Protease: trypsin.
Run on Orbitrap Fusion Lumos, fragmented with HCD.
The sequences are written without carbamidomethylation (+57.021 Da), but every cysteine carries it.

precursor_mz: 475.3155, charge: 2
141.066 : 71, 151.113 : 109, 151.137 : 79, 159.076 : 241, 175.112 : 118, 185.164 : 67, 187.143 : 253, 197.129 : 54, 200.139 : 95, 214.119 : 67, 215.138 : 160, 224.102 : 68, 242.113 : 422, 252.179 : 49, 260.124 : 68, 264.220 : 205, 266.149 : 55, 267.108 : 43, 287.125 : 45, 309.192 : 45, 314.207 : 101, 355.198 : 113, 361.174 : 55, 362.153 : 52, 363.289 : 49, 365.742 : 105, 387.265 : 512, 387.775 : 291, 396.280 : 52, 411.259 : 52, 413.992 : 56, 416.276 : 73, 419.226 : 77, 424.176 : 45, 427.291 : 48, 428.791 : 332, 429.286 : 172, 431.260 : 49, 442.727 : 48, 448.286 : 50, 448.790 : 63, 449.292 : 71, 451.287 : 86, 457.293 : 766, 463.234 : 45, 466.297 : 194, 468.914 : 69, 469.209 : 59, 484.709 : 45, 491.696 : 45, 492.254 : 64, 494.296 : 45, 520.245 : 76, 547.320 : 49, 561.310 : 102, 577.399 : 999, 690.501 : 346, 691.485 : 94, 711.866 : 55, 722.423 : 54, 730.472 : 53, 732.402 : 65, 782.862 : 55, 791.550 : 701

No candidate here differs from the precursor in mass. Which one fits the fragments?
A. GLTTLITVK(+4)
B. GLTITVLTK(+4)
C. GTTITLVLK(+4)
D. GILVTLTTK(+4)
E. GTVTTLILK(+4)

(C)

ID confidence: almost certain, 98%
Fragment annotation: b2-H2O+ = 141.066; y1+ = 151.137; b2+ = 159.076; b3-H2O+ = 242.113; b3+ = 260.124; y2+ = 264.220; TLV internal = 314.207; b4-H2O+ = 355.198; y3+ = 363.289; y7++ = 396.280; ITLV internal = 427.291; y6+ = 690.501; y7+ = 791.550